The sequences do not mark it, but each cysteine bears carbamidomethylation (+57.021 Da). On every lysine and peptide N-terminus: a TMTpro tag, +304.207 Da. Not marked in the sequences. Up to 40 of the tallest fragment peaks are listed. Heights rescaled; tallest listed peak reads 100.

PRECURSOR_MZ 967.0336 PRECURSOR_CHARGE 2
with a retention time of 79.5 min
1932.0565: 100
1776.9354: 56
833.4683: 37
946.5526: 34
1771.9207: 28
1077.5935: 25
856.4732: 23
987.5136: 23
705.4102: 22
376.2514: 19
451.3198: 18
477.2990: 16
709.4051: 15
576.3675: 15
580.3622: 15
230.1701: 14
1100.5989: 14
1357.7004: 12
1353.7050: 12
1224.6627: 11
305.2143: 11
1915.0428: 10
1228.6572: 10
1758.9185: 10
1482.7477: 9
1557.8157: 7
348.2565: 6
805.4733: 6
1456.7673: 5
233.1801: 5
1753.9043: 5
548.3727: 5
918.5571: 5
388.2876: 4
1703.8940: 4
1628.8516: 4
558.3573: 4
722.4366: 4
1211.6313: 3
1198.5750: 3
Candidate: ATVEQLMFEEK [almost certain, 99%]
Elemental formula: C74[13C]14H143N15[15N]4O26S; Calculated monoisotopic mass: 1932.0523 Da; Intensity explained: 61%; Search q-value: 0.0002; Source protein: Rab GTPase-binding effector protein 1 (Rabep1, O35550); Location: 791-801; Organism: Rattus norvegicus; Neutral mass: 1932.053 Da; Residues whose order the peaks leave open: none
Peak annotations:
1932.0565: 100 = ?
1776.9354: 56 = ?
833.4683: 37 = b5+
946.5526: 34 = b6+
1771.9207: 28 = ?
1077.5935: 25 = b7+
856.4732: 23 = y4+
987.5136: 23 = y5+
705.4102: 22 = b4+
376.2514: 19 = b1+
451.3198: 18 = y1+
477.2990: 16 = b2+
709.4051: 15 = y3+
576.3675: 15 = b3+
580.3622: 15 = y2+
230.1701: 14 = ?
1100.5989: 14 = y6+
1357.7004: 12 = y8+
1353.7050: 12 = b9+
1224.6627: 11 = b8+
305.2143: 11 = cleaved tag
1915.0428: 10 = ?
1228.6572: 10 = y7+
1758.9185: 10 = ?
1482.7477: 9 = b10+
1557.8157: 7 = y10+
348.2565: 6 = a1+
805.4733: 6 = a5+
1456.7673: 5 = y9+
233.1801: 5 = ?
1753.9043: 5 = ?
548.3727: 5 = a3+
918.5571: 5 = a6+
388.2876: 4 = ?
1703.8940: 4 = ?
1628.8516: 4 = ?
558.3573: 4 = b3-H2O+
722.4366: 4 = ?
1211.6313: 3 = y7-NH3+
1198.5750: 3 = ?

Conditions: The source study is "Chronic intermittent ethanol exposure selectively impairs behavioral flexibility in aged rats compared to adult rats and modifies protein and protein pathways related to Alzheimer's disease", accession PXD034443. The sample material stems from Rattus norvegicus. Sample details: material: hippocampus; time: young adult (8 weeks old at start); tmt mix: ethanol gavage and water gavage rats; fraction: 24. enzyme=trypsin. Spectra from Q Exactive HF.